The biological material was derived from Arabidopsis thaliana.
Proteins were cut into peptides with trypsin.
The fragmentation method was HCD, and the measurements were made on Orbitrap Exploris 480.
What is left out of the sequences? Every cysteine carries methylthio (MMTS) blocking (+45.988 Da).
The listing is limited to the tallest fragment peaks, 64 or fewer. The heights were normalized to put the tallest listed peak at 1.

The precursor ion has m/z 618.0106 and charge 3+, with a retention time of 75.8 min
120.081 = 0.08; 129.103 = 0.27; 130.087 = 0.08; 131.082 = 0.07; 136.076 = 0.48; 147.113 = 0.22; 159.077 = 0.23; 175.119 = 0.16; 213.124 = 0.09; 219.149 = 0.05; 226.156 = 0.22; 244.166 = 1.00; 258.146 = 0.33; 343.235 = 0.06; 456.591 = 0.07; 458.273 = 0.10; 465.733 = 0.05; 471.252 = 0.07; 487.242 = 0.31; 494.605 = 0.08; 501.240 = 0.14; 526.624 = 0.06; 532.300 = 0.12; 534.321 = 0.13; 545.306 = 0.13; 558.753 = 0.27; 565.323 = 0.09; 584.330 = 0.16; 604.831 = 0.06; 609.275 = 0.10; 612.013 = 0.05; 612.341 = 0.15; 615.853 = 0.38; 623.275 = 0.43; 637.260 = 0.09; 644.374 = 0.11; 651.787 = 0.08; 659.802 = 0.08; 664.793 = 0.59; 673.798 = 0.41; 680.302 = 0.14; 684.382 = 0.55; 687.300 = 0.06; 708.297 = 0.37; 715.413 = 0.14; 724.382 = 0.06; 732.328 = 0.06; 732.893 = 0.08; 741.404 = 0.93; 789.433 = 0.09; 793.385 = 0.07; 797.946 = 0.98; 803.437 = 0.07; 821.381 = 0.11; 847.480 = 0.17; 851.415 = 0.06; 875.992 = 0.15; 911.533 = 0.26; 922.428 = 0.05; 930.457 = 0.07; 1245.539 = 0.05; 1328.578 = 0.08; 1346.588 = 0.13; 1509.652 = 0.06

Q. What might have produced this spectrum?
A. TGVLNHYRPVAVSPSVR
Confidence in the match: 99%

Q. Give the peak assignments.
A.
- 131.082: a_2
- 136.076: imm Y
- 159.077: b_2
- 175.119: y_1
- 258.146: b_3
- 458.273: y_4
- 471.252: b_8++
- 532.300: y_14+++
- 534.321: y_10++
- 545.306: y_5
- 565.323: y_15+++
- 584.330: y_16+++
- 604.831: b_11++
- 612.013: prec-H2O+++
- 612.341: prec-NH3+++
- 615.853: y_11++
- 644.374: y_6
- 684.382: y_12++
- 715.413: y_7
- 732.893: y_13-NH3++
- 741.404: y_13++
- 789.433: y_14-NH3++
- 797.946: y_14++
- 847.480: y_15++
- 875.992: y_16++
- 911.533: y_9